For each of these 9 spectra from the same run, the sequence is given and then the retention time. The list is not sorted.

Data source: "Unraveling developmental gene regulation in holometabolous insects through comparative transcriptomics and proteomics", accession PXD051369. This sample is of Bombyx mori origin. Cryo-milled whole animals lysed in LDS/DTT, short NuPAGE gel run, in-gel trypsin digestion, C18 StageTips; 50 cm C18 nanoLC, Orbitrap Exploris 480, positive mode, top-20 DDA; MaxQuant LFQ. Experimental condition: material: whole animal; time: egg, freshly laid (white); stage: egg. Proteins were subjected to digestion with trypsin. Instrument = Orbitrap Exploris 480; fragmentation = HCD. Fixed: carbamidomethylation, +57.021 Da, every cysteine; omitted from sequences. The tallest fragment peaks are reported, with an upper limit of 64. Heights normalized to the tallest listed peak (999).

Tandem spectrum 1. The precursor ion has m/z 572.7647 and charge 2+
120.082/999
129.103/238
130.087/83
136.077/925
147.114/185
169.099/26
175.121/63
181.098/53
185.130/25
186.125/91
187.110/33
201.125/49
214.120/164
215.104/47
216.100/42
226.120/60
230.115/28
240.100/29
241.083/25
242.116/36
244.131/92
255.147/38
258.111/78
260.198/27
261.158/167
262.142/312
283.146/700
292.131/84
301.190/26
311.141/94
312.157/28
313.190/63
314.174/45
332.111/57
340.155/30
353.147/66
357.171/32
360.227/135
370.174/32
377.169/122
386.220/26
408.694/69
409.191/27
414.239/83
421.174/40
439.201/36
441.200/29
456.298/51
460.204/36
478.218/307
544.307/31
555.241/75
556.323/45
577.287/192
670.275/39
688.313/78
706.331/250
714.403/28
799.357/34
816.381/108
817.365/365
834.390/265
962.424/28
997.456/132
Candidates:
1. FYQEVTDDK [99%]
Fragment ions: Imm-F (120.082), y1-H2O (129.103), y1-NH3 (130.087), Imm-Y (136.077), y1 (147.114), VT internal (201.125), QE-CO internal (230.115), QE-H2O internal (240.100), y2-H2O (244.131), QE internal (258.111), y2 (262.142), a2 (283.146), YQ internal (292.131), b2 (311.141), TDD internal (332.111), y3 (377.169), y7-H2O 2+ (408.694), YQE internal (421.174), b3 (439.201), y4-H2O (460.204), y4 (478.218), y5 (577.287), y6 (706.331), y7-H2O (816.381), y7-NH3 (817.365), y7 (834.390), y8 (997.456)
Retention time: 43.3 min

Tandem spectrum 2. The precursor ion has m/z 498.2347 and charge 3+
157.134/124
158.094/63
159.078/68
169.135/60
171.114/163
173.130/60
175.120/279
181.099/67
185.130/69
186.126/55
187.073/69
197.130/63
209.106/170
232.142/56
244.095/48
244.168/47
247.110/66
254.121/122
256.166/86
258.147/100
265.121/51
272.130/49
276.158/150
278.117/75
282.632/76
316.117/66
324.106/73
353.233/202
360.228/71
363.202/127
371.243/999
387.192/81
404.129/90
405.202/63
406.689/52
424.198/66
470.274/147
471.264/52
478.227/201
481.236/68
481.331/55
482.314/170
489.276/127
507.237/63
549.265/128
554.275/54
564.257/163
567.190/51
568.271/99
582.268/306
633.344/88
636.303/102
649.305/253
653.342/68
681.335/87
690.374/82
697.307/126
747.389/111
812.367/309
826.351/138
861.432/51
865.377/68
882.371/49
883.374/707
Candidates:
1. HATGGTGVYCENVK [99%]
Fragment ions: b2 (209.106), b6-H2O 2+ (254.121), TGV internal (258.147), b7-H2O 2+ (282.632), y3 (360.228), CEN internal (404.129), y6 2+ (406.689), b5 (424.198), y4-H2O (471.264), y4 (489.276), b6-H2O (507.237), a7 (554.275), b7-H2O (564.257), YCEN internal (567.190), b7 (582.268), y5 (649.305), a8 (653.342), b8 (681.335), y6 (812.367)
Retention time: 32.7 min

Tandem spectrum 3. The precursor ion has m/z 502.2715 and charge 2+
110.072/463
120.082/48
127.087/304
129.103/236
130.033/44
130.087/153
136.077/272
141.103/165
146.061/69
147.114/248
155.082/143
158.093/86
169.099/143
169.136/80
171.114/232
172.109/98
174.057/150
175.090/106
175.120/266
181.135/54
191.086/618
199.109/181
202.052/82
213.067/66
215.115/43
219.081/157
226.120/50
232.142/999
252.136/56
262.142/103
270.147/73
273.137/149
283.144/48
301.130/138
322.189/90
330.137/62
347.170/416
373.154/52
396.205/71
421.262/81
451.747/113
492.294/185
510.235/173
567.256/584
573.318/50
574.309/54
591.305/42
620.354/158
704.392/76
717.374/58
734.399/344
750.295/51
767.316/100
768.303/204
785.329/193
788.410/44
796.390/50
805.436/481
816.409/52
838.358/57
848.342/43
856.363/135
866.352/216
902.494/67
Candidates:
1. TPANQAVFR [99%]
Fragment ions: Imm-F (120.082), y1-NH3 (158.093), a2 (171.114), y1 (175.120), b2 (199.109), b3-H2O (252.136), b3 (270.147), PAN internal (283.144), y2 (322.189), y3 (421.262), y8 2+ (451.747), y4 (492.294), y5 (620.354), y6-NH3 (717.374), y6 (734.399), y7-NH3 (788.410), y7 (805.436), y8 (902.494)
Retention time: 44.4 min

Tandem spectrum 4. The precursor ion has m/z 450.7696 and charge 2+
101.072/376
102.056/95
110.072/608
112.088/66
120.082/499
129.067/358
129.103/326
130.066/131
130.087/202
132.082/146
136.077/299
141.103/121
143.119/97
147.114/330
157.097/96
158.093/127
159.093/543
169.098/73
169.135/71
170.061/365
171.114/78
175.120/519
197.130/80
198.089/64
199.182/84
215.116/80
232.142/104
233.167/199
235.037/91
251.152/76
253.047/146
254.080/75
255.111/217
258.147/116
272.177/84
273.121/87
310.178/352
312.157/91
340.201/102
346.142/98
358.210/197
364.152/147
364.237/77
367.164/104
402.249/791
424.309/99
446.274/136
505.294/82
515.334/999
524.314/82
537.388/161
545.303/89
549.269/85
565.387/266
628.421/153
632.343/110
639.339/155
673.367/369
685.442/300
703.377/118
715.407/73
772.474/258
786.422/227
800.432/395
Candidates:
1. GASGILGLGR [99%]
Fragment ions: a2 (101.072), Imm-R-NH3 (112.088), b2 (129.067), y1-NH3 (158.093), y1 (175.120), b3-H2O (198.089), y2-NH3 (215.116), y2 (232.142), b4-H2O (255.111), SGI internal (258.147), b4 (273.121), y4 (402.249), y5 (515.334), y6 (628.421), y7 (685.442), y8 (772.474)
Retention time: 72.1 min

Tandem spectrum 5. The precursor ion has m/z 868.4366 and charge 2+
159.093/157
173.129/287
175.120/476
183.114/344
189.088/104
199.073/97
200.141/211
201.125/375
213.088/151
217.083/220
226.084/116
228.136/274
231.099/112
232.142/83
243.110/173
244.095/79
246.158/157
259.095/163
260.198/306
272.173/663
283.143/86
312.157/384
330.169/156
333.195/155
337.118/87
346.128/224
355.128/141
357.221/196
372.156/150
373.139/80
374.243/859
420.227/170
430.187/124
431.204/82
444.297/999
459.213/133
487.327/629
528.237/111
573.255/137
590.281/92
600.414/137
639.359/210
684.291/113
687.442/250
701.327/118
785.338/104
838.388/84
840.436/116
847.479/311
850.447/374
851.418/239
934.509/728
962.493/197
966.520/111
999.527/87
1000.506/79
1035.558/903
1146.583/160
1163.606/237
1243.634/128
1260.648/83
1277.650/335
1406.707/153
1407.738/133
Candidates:
1. LSEENQTSCSIINIK [99%]
Fragment ions: a2 (173.129), b2-H2O (183.114), TS internal (189.088), SE-H2O internal (199.073), IN-CO internal (200.141), b2 (201.125), SE internal (217.083), EN-H2O internal (226.084), IN internal (228.136), EE-CO internal (231.099), NQ internal (243.110), EN internal (244.095), EE internal (259.095), y2 (260.198), b3-H2O (312.157), b3 (330.169), SEE internal (346.128), EEN-H2O internal (355.128), ENQ internal (372.156), EEN internal (373.139), y3 (374.243), b4 (459.213), y4 (487.327), b5 (573.255), y5 (600.414), b6-NH3 (684.291), y6 (687.442), b7-NH3 (785.338), y7 (847.479), y8 (934.509), y9 (1035.558), y10-NH3 (1146.583), y10 (1163.606), y11 (1277.650), y12 (1406.707)
Retention time: 72.2 min

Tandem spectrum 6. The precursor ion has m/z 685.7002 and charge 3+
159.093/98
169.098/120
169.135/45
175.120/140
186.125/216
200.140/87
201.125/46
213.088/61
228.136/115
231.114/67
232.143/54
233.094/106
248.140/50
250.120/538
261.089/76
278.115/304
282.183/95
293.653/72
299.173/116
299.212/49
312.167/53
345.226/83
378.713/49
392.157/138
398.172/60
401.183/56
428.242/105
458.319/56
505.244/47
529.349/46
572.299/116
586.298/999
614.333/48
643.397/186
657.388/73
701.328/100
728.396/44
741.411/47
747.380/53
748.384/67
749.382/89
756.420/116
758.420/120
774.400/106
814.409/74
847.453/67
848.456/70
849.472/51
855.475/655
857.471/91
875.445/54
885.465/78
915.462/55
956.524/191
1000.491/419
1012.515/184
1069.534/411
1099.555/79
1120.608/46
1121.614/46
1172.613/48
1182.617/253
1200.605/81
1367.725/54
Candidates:
1. GRPFNIAEDVTPDNAILGR [90%]
Fragment ions: y1 (175.120), y2 (232.143), NIA internal (299.173), y3 (345.226), b7 2+ (378.713), PDNA internal (398.172), y8 2+ (428.242), y5 (529.349), b5 (572.299), y6 (643.397), b7 (756.420), y7 (758.420), y8 (855.475), a8 (857.471), b8 (885.465), y9 (956.524), b9 (1000.491), b10 (1099.555), a11 (1172.613), b11 (1200.605)
Retention time: 94.3 min

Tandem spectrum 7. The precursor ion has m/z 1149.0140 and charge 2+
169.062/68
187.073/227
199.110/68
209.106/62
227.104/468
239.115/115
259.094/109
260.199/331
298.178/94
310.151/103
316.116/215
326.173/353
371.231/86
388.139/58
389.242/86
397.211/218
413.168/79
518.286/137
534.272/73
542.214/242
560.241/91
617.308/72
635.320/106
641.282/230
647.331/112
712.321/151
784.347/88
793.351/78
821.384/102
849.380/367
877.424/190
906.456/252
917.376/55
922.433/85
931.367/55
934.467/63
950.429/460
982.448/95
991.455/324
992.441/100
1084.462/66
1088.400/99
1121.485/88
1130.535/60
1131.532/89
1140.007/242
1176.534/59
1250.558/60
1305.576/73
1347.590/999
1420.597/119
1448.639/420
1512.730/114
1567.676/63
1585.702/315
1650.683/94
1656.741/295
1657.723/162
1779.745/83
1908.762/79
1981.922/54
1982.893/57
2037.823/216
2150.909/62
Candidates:
1. [+42.0106]-SGEPEVAHTPEEDTEEEEIK [90%]
Fragment ions: b2-H2O (169.062), b2 (187.073), TP internal (199.110), AH internal (209.106), EP internal (227.104), HT internal (239.115), EE internal (259.094), y2 (260.199), AHT internal (310.151), b3 (316.116), PEV internal (326.173), y3-H2O (371.231), EEE internal (388.139), y3 (389.242), PEVA internal (397.211), b4 (413.168), y4 (518.286), PEVAH internal (534.272), b5 (542.214), PEVAHT internal (635.320), b6 (641.282), y5 (647.331), b7 (712.321), y13-H2O 2+ (784.347), y13 2+ (793.351), a8 (821.384), b8 (849.380), y7 (877.424), a9 (922.433), b9 (950.429), y17-H2O 2+ (982.448), y17 2+ (991.455), y8 (992.441), y9 (1121.485), parent-H2O 2+ (1140.007), b11 (1176.534), b12 (1305.576), y11 (1347.590), b13 (1420.597), y12 (1448.639), y13-H2O (1567.676), y13 (1585.702), b15 (1650.683), y14 (1656.741), b16 (1779.745), b17 (1908.762), y17 (1981.922), b18 (2037.823), b19 (2150.909)
Retention time: 61.3 min

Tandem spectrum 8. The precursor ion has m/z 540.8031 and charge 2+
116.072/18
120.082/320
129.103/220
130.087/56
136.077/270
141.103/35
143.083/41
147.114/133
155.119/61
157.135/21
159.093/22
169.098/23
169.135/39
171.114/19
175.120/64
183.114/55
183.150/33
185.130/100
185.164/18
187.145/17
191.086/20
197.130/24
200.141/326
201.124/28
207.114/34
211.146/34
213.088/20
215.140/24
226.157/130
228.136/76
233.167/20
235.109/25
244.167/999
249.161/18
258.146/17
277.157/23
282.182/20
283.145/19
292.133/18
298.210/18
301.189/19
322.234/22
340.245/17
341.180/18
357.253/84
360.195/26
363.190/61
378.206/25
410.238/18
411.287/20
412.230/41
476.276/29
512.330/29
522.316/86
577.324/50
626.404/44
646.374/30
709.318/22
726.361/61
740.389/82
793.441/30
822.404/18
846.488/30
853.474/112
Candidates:
1. NILYTLSEK [99%]
Fragment ions: y1-H2O (129.103), y1-NH3 (130.087), Imm-Y (136.077), y1 (147.114), a2 (200.141), b2 (228.136), y2-H2O (258.146), LYT-H2O internal (360.195), y3 (363.190), LYT internal (378.206), y4 (476.276), y5 (577.324), y6 (740.389), y7 (853.474)
Retention time: 77.4 min

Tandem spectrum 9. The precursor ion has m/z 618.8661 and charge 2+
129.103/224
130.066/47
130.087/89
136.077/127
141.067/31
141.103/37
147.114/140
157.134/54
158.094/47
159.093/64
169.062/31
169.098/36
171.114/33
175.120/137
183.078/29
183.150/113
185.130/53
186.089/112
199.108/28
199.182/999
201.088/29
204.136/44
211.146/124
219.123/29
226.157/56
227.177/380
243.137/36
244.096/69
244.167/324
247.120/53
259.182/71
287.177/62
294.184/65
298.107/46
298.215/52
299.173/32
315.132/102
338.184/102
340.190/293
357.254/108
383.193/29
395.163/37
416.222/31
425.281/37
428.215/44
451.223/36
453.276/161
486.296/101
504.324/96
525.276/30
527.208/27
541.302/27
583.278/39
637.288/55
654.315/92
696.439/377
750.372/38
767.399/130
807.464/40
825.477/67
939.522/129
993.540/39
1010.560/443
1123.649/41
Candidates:
1. IIANEPIELPK [99%]
Fragment ions: y1-H2O (129.103), y1-NH3 (130.087), y1 (147.114), IA-CO internal (157.134), AN-CO internal (158.094), PI-CO internal (183.150), IA internal (185.130), AN internal (186.089), a2 (199.182), PI internal (211.146), y2-H2O (226.157), b2 (227.177), IE internal (243.137), NE internal (244.096), y2 (244.167), b3 (298.215), IAN internal (299.173), ANE internal (315.132), EPI internal (340.190), y3 (357.254), IANE internal (428.215), PIEL internal (453.276), y4 (486.296), b5 (541.302), y6 (696.439), y7-H2O (807.464), y7 (825.477), y8 (939.522), y9-NH3 (993.540), y9 (1010.560), y10 (1123.649)
Retention time: 83.1 min